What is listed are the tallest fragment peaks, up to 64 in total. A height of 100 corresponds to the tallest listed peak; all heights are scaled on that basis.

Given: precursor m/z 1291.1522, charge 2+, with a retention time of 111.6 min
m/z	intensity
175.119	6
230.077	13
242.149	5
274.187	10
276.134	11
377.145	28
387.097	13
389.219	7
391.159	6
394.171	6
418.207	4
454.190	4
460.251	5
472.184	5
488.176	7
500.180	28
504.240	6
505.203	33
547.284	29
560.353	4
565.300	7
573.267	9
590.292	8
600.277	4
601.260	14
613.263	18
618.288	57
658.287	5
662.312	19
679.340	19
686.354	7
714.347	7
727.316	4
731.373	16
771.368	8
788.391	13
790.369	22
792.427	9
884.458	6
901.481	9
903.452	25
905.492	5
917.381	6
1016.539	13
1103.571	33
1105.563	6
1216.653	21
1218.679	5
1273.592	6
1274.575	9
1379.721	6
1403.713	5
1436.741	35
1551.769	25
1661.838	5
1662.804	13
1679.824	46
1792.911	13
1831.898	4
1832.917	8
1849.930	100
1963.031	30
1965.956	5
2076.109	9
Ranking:
* NDFQLIGIQDGYLSLLQDSGEVR with an M+1 precursor 90%
Chemical formula: C113H178N30O39; Theoretical neutral mass: 2579.2867 Da; Bonds covered: 20 of 22; Species: Homo sapiens; Observed mass: 2580.290 Da (M+1 peak); Residues whose order the peaks leave open: N1-D2, G20-E21
Peak assignments: y(1) (175.119), y(2) (274.187), y(4) (460.251), y(5) (547.284), y(6) (662.312), y(7) (790.369), y(8) (903.452), y(9) (1016.539), y(10) (1103.571), y(11) (1216.653), y(12) (1379.721), y(13) (1436.741), y(14) (1551.769), y(15) (1679.824), y(16) (1792.911), y(17) (1849.930), y(18) (1963.031), y(19) (2076.109), b(2) (230.077), b(3) (377.145), b(4) (505.203), b(5) (618.288), b(6) (731.373), b(7) (788.391), b(8) (901.481), y(15)-NH3 (1662.804), y(17)-NH3 (1832.917), b(4)-NH3 (488.176), b(5)-H2O (600.277), b(5)-NH3 (601.260), b(6)-NH3 (714.347), b(7)-NH3 (771.368), b(8)-NH3 (884.458), a(5) (590.292), QL internal (242.149), FQ internal (276.134), FQL internal (389.219), DFQ internal (391.159)

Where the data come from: This one is from Homo sapiens. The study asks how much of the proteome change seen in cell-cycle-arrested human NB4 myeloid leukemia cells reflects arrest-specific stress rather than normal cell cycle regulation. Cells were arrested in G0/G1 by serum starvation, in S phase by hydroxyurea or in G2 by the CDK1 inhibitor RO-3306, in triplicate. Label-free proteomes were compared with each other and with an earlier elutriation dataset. Sample details: strain: NB4; material: cells; medium: RPMI-1640; method: label-free nanoLC-MS/MS, Q Exactive, Top10 HCD. Peptides were generated by digestion with trypsin. Tandem mass spectra were obtained by HCD.